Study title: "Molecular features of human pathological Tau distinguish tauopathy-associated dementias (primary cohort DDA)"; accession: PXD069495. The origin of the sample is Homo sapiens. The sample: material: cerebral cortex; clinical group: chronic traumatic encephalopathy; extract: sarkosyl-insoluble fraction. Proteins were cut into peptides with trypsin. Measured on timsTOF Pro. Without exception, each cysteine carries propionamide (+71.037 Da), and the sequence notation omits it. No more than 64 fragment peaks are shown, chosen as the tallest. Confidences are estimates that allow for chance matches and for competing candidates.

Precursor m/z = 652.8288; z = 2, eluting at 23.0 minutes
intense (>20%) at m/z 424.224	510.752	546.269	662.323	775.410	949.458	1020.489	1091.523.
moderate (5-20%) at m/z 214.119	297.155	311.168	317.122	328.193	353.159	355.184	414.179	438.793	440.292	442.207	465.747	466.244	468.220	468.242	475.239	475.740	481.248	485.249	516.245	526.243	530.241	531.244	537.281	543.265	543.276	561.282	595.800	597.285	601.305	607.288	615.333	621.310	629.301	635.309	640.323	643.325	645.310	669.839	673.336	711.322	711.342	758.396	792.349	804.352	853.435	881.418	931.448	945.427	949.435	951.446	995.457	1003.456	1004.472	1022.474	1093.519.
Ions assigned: y3 = 424.224, y4 = 561.282, y5 = 662.323, y6 = 775.410, y7 = 949.458, y7²⁺ = 475.239, y8 = 1020.489, y8²⁺ = 510.752, y9 = 1091.523, y9²⁺ = 546.269, y10²⁺ = 595.800, b3 = 214.119, b6 = 530.241, b7 = 643.325, b9 = 881.418, b10 = 995.457, y4-H2O = 543.265, y5-NH3 = 645.310, y6-NH3 = 758.396, y7-H2O = 931.448, y8-NH3 = 1003.456, a7 = 615.333, a9 = 853.435, internal-THN = 353.159, internal-ITHN = 466.244, internal-CITH = 526.243
Proposed peptide: GGVAACITHNYK (99%)
PTMs: only the fixed ones | Calculated mass: 1303.6343 Da | Precursor error: +6.7 ppm | Protein's organism: Homo sapiens | Neutral mass: 1303.643 Da | Residues the ladder does not order: Y11-K12